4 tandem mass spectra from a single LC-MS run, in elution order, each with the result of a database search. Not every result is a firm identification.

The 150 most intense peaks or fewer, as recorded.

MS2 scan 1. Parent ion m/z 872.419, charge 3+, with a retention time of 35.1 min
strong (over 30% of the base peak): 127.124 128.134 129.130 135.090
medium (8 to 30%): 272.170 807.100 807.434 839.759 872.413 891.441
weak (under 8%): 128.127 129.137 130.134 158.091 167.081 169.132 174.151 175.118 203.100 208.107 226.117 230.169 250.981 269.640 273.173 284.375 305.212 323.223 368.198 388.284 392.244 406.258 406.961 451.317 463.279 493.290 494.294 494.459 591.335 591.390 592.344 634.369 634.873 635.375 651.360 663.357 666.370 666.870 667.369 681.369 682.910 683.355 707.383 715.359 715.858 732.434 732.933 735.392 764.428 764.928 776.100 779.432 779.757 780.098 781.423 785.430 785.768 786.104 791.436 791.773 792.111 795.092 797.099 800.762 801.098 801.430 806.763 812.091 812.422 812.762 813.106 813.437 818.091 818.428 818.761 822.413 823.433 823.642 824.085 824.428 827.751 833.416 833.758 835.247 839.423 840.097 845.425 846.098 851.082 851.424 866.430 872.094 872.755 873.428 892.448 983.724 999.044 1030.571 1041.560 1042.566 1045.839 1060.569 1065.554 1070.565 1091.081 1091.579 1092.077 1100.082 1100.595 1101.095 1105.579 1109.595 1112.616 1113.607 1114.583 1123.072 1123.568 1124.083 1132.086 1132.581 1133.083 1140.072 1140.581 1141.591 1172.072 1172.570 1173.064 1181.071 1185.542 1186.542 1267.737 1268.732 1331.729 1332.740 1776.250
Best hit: (+304.21)-SAQGSSS(+79.97)PVPSM(+15.99)VQK(+304.21)S(+79.97)PR at M+1 - medium, 80%; else (+304.21)-SAQGSSS(+79.97)PVPS(+79.97)M(+15.99)VQK(+304.21)SPR at M+1 - very low, 10%
Too few site-determining ions to place the modification firmly.
Ions assigned (first sequence):
| m/z | ion |
|---|---|
| 127.12 | reporter ion |
| 128.13 | reporter ion |
| 128.13 | reporter ion |
| 129.13 | reporter ion |
| 129.14 | reporter ion |
| 130.13 | reporter ion |
| 158.09 | y1-NH3 |
| 175.12 | y1 |
| 272.17 | y2 |
| 273.17 | y2 iso1 |
| 305.21 | intact tag |
| 392.24 | b1 |
| 463.28 | b2 |
| 591.34 | b3 |
| 592.34 | b3 iso1 |
| 666.37 | y9-H3PO4++ |
| 666.87 | y9-H3PO4++ iso1 |
| 667.37 | y9-H3PO4++ iso2 |
| 683.36 | y9-CH4SO++ |
| 715.36 | y9++ |
| 715.86 | y9++ iso1 |
| 735.39 | b5 |
| 764.43 | y11-H3PO4++ |
| 764.93 | y11-H3PO4++ iso1 |
| 822.41 | b6 |
| 839.42 | p-H3PO4+++ |
| 839.76 | p-H3PO4+++ iso1 |
| 840.10 | p-H3PO4+++ iso2 |
| 891.44 | b7-H3PO4 |
| 892.45 | b7-H3PO4 iso1 |
| 1123.07 | b16-H3PO4++ |
| 1123.57 | b16-H3PO4++ iso1 |
| 1185.54 | b9 |
| 1186.54 | b9 iso1 |
| 1331.73 | y9-H3PO4 |
| 1332.74 | y9-H3PO4 iso1 |

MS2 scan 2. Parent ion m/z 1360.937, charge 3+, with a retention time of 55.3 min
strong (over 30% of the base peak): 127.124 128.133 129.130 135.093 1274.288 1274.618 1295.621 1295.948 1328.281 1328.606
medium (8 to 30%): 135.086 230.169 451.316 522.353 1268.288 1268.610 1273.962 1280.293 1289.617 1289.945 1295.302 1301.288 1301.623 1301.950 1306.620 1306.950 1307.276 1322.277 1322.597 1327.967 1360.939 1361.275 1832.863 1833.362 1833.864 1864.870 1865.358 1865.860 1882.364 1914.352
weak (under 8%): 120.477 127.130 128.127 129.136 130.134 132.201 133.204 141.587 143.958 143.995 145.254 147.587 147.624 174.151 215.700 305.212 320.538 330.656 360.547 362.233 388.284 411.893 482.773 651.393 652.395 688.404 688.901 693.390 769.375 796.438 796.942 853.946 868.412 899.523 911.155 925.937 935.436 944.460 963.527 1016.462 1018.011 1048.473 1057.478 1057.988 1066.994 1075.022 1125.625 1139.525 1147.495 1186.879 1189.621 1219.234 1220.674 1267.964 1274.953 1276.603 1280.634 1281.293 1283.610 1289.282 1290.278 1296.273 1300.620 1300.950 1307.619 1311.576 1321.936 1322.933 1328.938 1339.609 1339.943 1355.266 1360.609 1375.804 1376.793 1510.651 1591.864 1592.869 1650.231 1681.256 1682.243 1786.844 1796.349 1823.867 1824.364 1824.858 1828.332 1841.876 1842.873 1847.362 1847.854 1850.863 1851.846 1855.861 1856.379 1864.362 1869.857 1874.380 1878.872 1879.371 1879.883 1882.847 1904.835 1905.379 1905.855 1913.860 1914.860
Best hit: (+304.21)-GLM(+15.99)AGGRPEGQYS(+79.97)EDEDT(+79.97)DTDEYK(+304.21)EAK(+304.21) at M+1 - fairly high, 90%
PTMs: a TMTpro tag on the N-terminus, oxidation on M3, phosphorylation on S13, phosphorylation on T18, a TMTpro tag on K24 and a TMTpro tag on K27
Elemental formula: C147[13C]21H264N36[15N]6O68P2S
Explained intensity: 28%
Ions assigned:
| m/z | ion |
|---|---|
| 127.12 | reporter ion |
| 127.13 | reporter ion |
| 128.13 | reporter ion |
| 128.13 | reporter ion |
| 129.13 | reporter ion |
| 129.14 | reporter ion |
| 130.13 | reporter ion |
| 305.21 | intact tag |
| 362.23 | b1 |
| 451.32 | y1 |
| 522.35 | y2 |
| 651.39 | y3 |
| 652.40 | y3 iso1 |
| 688.40 | y6++ |
| 688.90 | y6++ iso1 |
| 693.39 | b4 |
| 769.38 | b12++ |
| 796.44 | y8++ |
| 796.94 | y8++ iso1 |
| 853.95 | y9++ |
| 868.41 | b14-H3PO4++ |
| 925.94 | b15-H3PO4++ |
| 944.46 | y10++ |
| 963.53 | b7 |
| 1057.48 | y12-H2O++ |
| 1057.99 | y12-H2O++ iso1 |
| 1075.02 | y13-H3PO4++ |
| 1125.63 | b9-CH4SO |
| 1139.53 | y14-H3PO4++ |
| 1189.62 | b9 |
| 1360.61 | p+++ |
| 1360.94 | p+++ iso1 |
| 1361.28 | p+++ iso2 |
| 1375.80 | y6 |
| 1591.86 | y8 |
| 1592.87 | y8 iso1 |
| 1850.86 | b15-H3PO4 |

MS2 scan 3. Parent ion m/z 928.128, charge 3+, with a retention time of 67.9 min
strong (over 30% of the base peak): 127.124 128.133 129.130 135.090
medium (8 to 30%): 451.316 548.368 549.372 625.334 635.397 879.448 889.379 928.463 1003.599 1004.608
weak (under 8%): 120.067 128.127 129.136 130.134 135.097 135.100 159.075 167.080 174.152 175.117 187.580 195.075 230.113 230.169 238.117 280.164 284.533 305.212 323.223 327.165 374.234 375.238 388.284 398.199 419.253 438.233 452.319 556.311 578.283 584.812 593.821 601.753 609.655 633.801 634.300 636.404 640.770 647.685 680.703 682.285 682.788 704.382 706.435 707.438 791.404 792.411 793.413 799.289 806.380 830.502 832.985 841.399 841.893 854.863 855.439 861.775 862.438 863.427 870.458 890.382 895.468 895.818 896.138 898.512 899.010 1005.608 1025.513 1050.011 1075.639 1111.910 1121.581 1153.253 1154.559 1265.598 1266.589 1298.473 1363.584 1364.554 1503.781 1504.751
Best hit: (+304.21)-NHS(+79.97)PS(+79.97)PPVTPTGAAPSLASPK(+304.21) at M+1 - fairly high, 90%
PTMs: a TMTpro tag on the N-terminus, phosphorylation on S3, phosphorylation on S5 and a TMTpro tag on K21
Elemental formula: C104[13C]14H193N27[15N]4O41P2
Explained intensity: 62%
Ions assigned:
| m/z | ion |
|---|---|
| 127.12 | reporter ion |
| 128.13 | reporter ion |
| 128.13 | reporter ion |
| 129.13 | reporter ion |
| 129.14 | reporter ion |
| 130.13 | reporter ion |
| 230.11 | internal-TGA |
| 305.21 | intact tag |
| 327.17 | internal-PTGA |
| 398.20 | internal-PTGAA |
| 419.25 | b1 |
| 451.32 | y1 |
| 452.32 | y1 iso1 |
| 548.37 | y2 |
| 549.37 | y2 iso1 |
| 556.31 | b2 |
| 625.33 | b3-H3PO4 |
| 635.40 | y3 |
| 636.40 | y3 iso1 |
| 640.77 | b8++ |
| 682.29 | b9-H2O++ |
| 682.79 | b9-H2O++ iso1 |
| 706.44 | y4 |
| 707.44 | y4 iso1 |
| 889.38 | b5-H3PO4 |
| 890.38 | b5-H3PO4 iso1 |
| 1003.60 | y7 |
| 1004.61 | y7 iso1 |
| 1005.61 | y7 iso2 |
| 1364.55 | b9-NH3 |

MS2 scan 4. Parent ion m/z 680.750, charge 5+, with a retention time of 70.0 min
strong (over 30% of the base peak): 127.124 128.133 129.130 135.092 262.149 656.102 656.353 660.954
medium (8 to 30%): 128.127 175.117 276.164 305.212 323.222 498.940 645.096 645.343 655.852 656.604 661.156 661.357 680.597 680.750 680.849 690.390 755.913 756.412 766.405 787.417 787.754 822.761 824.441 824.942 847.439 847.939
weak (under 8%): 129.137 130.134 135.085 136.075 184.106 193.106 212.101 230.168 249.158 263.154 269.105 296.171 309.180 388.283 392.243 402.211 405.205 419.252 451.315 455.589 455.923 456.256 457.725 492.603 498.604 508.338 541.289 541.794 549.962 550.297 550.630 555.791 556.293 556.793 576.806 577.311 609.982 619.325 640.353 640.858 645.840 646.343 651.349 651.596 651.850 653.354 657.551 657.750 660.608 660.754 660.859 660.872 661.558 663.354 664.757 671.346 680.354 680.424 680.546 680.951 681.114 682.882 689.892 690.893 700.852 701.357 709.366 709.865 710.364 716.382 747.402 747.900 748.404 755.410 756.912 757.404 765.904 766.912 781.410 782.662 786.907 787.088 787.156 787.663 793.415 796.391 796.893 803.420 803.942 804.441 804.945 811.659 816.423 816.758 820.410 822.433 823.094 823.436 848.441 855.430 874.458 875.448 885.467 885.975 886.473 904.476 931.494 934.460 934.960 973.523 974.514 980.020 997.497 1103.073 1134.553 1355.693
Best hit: (+304.21)-NLS(+79.97)DSEK(+304.21)ELYIQHAK(+304.21)EDETR at M+2 - medium, 75%; else (+304.21)-NLSDS(+79.97)EK(+304.21)ELYIQHAK(+304.21)EDETR at M+2 - very low, 25%
Too few site-determining ions to place the modification firmly.
Ions assigned (first sequence):
| m/z | ion |
|---|---|
| 127.12 | reporter ion |
| 128.13 | reporter ion |
| 128.13 | reporter ion |
| 129.13 | reporter ion |
| 129.14 | reporter ion |
| 130.13 | reporter ion |
| 136.08 | Y immonium |
| 175.12 | y1 |
| 276.16 | y2 |
| 305.21 | intact tag |
| 405.21 | y3 |
| 419.25 | b1 |
| 541.29 | y6++ |
| 541.79 | y6++ iso1 |
| 576.81 | y7++ |
| 577.31 | y7++ iso1 |
| 645.34 | y8++ |
| 645.84 | y8++ iso1 |
| 646.34 | y8++ iso2 |
| 660.75 | p-H3PO4^5 |
| 660.95 | p-H3PO4^5 iso1 |
| 661.16 | p-H3PO4^5 iso2 |
| 661.36 | p-H3PO4^5 iso3 |
| 671.35 | a3 |
| 682.88 | b7-H3PO4++ |
| 700.85 | y9-NH3++ |
| 701.36 | y9-NH3++ iso1 |
| 709.37 | y9++ |
| 709.87 | y9++ iso1 |
| 710.36 | y9++ iso2 |
| 716.38 | b4-H3PO4 |
| 747.40 | b8-H3PO4++ |
| 747.90 | b8-H3PO4++ iso1 |
| 748.40 | b8-H3PO4++ iso2 |
| 765.90 | y10++ |
| 766.41 | y10++ iso1 |
| 766.91 | y10++ iso2 |
| 796.39 | b8++ |
| 796.89 | b8++ iso1 |
| 803.42 | b5-H3PO4 |
| 803.94 | b9-H3PO4++ |
| 804.44 | b9-H3PO4++ iso1 |
| 804.95 | b9-H3PO4++ iso2 |
| 847.44 | y11++ |
| 847.94 | y11++ iso1 |
| 848.44 | y11++ iso2 |
| 885.47 | b10-H3PO4++ |
| 885.98 | b10-H3PO4++ iso1 |
| 886.47 | b10-H3PO4++ iso2 |
| 934.46 | b10++ |
| 934.96 | b10++ iso1 |

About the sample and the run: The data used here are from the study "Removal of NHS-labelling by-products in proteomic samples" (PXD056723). Species listed for the study: Homo sapiens and Bos taurus. Sample details: strain: Expi293; material: cell line tryptic peptides; treatment: pooled quench conditions; extract: phosphopeptide enriched (Zr IMAC); pooled channels: Tris, hydroxylamine, methylamine quench. The protease here was trypsin. Instrument = Orbitrap Ascend; fragmentation = HCD.